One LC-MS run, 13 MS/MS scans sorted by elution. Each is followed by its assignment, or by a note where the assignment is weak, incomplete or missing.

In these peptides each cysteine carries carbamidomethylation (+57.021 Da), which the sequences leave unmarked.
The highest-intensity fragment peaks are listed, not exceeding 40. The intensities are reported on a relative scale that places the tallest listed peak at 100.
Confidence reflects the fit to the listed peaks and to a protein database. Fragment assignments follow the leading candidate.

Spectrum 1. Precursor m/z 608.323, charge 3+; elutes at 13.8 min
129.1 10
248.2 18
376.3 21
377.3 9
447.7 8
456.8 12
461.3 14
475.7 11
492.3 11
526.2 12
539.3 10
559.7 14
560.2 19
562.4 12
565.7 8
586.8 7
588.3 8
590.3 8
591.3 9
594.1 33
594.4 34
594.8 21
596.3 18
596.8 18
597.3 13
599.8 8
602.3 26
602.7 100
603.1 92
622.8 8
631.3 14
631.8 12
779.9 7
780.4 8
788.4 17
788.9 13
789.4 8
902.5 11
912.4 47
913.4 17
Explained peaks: 248.2 -> y2+, 562.4 -> y5+, 902.5 -> y8+, 539.3 -> b4+, 461.3 -> b7++, 631.3 -> b10++, 788.9 -> b13++, 526.2 -> b13+++, 129.1 -> a1+ or y1-H2O+, 602.7 -> parent-H2O+++
Ranking:
#1 RRPENPK[Carbamyl]PQDGKETK - 15%
#2 [Carbamyl]-RRPENPKPQDGKETK - 10%
#3 another sequence or form - 75%

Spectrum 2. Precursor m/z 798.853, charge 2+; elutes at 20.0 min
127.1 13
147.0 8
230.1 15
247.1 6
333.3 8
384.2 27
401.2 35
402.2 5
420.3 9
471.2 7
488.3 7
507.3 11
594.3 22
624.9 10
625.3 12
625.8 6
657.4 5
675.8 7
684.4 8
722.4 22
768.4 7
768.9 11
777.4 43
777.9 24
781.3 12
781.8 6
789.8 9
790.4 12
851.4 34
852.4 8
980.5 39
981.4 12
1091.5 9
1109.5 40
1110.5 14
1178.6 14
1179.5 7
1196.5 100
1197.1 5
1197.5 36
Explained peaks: 147.0 -> y1+, 333.3 -> y3+, 420.3 -> y4+, 507.3 -> y5+, 594.3 -> y6+, 722.4 -> y7+, 851.4 -> y8+, 980.5 -> y9+, 1109.5 -> y10+, 1196.5 -> y11+, 684.4 -> y12++, 230.1 -> b2+, 401.2 -> b3+, 488.3 -> b4+, 1091.5 -> y10-H2O+, 1178.6 -> y11-H2O+, 384.2 -> b3-NH3+, 471.2 -> b4-NH3+, 789.8 -> parent-H2O++, 852.4 -> y8+ 13C, 981.4 -> y9+ 13C, 1110.5 -> y10+ 13C
Ranking:
#1 NDK[Carbamyl]SEEEQSSSSVK - 90%

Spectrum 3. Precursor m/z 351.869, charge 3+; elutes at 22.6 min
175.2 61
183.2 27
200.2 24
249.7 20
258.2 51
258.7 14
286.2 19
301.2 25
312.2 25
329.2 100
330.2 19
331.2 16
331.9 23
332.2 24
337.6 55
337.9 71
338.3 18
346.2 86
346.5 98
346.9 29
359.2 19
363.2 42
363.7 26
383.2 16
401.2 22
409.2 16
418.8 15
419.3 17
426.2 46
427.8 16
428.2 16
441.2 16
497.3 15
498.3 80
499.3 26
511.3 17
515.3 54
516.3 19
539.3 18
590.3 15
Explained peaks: 175.2 -> y1+, 331.2 -> y2+, 515.3 -> y4+, 258.2 -> y4++, 363.2 -> y6++, 427.8 -> y7++, 200.2 -> b1+, 329.2 -> b2+, 426.2 -> b3+, 539.3 -> b4+, 401.2 -> y3-NH3+, 409.2 -> b3-NH3+, 301.2 -> a2+, 346.2 -> parent-H2O+++, 516.3 -> y4+ 13C
Ranking:
#1 [Carbamyl]-REPLPSRR - 85%
#2 another sequence or form - 15%

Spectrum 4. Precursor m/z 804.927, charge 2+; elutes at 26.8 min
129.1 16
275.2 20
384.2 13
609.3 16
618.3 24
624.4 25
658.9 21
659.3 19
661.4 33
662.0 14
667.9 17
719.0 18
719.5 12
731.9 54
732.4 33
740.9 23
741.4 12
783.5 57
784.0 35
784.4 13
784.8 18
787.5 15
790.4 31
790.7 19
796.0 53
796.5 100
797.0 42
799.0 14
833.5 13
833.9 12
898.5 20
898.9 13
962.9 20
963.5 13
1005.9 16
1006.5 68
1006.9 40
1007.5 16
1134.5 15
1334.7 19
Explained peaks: 275.2 -> y2+, 661.4 -> y12++, 719.0 -> y13++, 659.3 -> b5+, 1134.5 -> b10+, 1334.7 -> b12+, 667.9 -> b12++, 731.9 -> b13++, 129.1 -> y1-H2O+, 618.3 -> b11++ or y11++, 796.0 -> parent-H2O++
Ranking:
#1 [Carbamyl]-EDSQRPGAHLTVKK - 75%
#2 another sequence or form - 25%

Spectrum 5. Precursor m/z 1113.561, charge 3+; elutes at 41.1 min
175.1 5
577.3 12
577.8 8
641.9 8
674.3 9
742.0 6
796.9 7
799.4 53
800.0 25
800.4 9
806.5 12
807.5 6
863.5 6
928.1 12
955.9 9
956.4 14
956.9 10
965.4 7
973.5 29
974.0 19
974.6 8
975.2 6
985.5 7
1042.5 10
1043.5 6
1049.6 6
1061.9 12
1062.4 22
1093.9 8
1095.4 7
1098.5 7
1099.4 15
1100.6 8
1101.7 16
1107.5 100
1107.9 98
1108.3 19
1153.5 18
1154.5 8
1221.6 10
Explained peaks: no ion series assigned
Ranking: none found

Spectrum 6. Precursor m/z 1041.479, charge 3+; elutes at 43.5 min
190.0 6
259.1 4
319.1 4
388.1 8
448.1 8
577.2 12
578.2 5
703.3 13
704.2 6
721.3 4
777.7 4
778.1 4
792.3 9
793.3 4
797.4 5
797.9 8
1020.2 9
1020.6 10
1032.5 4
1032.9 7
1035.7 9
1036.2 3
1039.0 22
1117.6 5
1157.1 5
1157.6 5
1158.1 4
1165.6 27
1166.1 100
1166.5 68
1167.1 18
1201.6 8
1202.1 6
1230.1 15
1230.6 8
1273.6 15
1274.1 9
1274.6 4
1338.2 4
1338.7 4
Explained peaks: 1157.6 -> y10+, 797.4 -> y15++, 1166.1 -> y24++, 777.7 -> y24+++, 1230.1 -> y26++, 1273.6 -> y27++, 1230.6 -> b12+, 259.1 -> y2-NH3+, 1039.0 -> y21++ or b22-H2O++, 1035.7 -> parent-H2O+++
Ranking:
#1 [Carbamyl]-M[Oxidation]EEESGAPGVPSGNGAPGPKGEGERPAQNEK - 35%
#2 another sequence or form - 65%

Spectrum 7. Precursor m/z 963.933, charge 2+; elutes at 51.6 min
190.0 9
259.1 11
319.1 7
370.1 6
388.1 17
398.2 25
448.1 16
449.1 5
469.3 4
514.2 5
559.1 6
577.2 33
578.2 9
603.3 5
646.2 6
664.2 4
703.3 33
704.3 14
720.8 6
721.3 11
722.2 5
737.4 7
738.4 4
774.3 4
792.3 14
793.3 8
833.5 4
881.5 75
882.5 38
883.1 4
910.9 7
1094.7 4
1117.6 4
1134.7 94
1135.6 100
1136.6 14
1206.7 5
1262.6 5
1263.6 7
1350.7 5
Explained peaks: 398.2 -> y4+, 469.3 -> y5+, 881.5 -> y10+, 1134.7 -> y13+, 603.3 -> y14++, 1262.6 -> y15+, 449.1 -> b3+, 578.2 -> b4+, 722.2 -> b6+, 793.3 -> b7+, 1117.6 -> y13-NH3+, 882.5 -> y10+ 13C
Ranking:
#1 [Carbamyl]-M[Oxidation]EEESGAPGVPSGNGAPGPK - 35%
#2 another sequence or form - 65%

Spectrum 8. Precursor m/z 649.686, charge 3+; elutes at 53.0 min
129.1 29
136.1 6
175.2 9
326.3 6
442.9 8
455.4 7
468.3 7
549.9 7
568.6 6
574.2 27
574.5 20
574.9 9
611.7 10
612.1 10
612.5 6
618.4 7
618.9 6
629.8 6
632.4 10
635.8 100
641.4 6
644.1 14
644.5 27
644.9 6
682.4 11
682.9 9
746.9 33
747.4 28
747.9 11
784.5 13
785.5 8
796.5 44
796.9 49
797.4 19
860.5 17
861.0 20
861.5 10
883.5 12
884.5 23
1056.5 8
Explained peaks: 175.2 -> y1+, 468.3 -> y8++, 618.4 -> y11++, 682.4 -> y12++, 746.9 -> y13++, 796.5 -> y14++, 861.0 -> y15++, 612.1 -> y16+++, 884.5 -> b8+, 442.9 -> b8++, 644.1 -> parent-H2O+++
Ranking:
#1 [Carbamyl]-AIKVEQATKPSFESGRR - 80%
#2 another sequence or form - 20%

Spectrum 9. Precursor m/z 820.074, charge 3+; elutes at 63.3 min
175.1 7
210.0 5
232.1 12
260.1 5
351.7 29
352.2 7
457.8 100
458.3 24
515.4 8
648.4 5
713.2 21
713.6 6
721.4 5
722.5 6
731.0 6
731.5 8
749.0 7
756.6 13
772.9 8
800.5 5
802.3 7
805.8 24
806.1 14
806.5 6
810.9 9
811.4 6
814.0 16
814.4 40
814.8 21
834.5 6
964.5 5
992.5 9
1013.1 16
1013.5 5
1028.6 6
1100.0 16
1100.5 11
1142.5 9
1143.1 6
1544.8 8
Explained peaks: 175.1 -> y1+, 351.7 -> y6++, 457.8 -> y8++, 515.4 -> y9++, 814.0 -> y14++, 713.2 -> y19+++, 1544.8 -> b13+, 772.9 -> b13++, 648.4 -> b17+++, 1142.5 -> b20++, 800.5 -> y7-NH3+
Ranking:
#1 [Carbamyl]-YDLSGRPLNIKEDPDGENARR - 25%
#2 another sequence or form - 75%

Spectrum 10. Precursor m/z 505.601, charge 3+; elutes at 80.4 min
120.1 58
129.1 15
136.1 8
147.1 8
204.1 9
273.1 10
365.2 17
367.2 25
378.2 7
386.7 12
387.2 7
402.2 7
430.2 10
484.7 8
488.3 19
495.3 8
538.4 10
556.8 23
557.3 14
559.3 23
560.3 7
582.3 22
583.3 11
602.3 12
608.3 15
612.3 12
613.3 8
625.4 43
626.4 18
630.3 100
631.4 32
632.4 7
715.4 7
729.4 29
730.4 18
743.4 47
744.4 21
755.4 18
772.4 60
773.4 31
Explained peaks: 147.1 -> y1+, 204.1 -> y2+, 367.2 -> y3+, 538.4 -> y4+, 625.4 -> y5+, 772.4 -> y6+, 386.7 -> y6++, 430.2 -> b4+, 559.3 -> b5+, 630.3 -> b6+, 743.4 -> b7+, 129.1 -> y1-H2O+, 608.3 -> y5-NH3+, 755.4 -> y6-NH3+, 612.3 -> b6-H2O+, 402.2 -> a4+, 715.4 -> a7+, 120.1 -> imm. F, 136.1 -> imm. Y, 560.3 -> b5+ 13C, 626.4 -> y5+ 13C, 631.4 -> b6+ 13C, 744.4 -> b7+ 13C, 773.4 -> y6+ 13C
Ranking:
#1 KSDVEAIFSK[Carbamyl]YGK - 90%

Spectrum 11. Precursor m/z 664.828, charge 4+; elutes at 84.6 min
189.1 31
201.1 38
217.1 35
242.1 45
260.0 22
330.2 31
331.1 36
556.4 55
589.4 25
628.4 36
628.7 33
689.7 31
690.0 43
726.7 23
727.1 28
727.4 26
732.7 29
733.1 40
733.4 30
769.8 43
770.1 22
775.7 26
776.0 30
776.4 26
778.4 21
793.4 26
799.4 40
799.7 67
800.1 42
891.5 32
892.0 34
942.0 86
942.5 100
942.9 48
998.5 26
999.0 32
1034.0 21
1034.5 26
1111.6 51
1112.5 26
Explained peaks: no ion series assigned
Ranking: not identified

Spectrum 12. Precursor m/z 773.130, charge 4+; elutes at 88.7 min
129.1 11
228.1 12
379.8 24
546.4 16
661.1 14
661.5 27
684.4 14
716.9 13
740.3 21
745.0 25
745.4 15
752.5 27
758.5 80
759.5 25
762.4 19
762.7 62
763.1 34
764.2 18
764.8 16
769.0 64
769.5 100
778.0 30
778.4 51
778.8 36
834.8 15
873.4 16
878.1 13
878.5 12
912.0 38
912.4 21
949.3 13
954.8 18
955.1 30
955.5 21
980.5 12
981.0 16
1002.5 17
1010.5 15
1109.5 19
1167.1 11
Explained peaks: no ion series assigned
Ranking: unidentified

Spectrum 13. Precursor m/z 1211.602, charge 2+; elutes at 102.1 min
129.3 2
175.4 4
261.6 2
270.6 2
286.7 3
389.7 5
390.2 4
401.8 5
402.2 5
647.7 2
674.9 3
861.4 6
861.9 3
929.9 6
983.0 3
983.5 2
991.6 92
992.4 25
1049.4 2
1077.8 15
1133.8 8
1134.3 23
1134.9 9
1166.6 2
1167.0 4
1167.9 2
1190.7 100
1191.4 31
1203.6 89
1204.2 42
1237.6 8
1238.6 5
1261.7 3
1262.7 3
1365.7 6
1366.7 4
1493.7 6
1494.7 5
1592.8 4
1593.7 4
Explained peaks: 175.4 -> y1+, 647.7 -> y5+, 1166.6 -> y9+, 1237.6 -> y10+, 1365.7 -> y11+, 1493.7 -> y12+, 1592.8 -> y13+, 861.4 -> y14++, 1133.8 -> y19++, 129.3 -> a1+, 1238.6 -> y10+ 13C, 1366.7 -> y11+ 13C, 1494.7 -> y12+ 13C, 1593.7 -> y13+ 13C
Ranking:
#1 [Carbamyl]-IIGDPYKVQQACEMVMDILR - 35%
#2 another sequence or form - 65%

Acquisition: This one is from Homo sapiens. Protein cleavage by trypsin. Fragmentation was carried out by HCD, with Orbitrap Fusion Lumos as the instrument. Fragment tolerance: 0.5 m/z.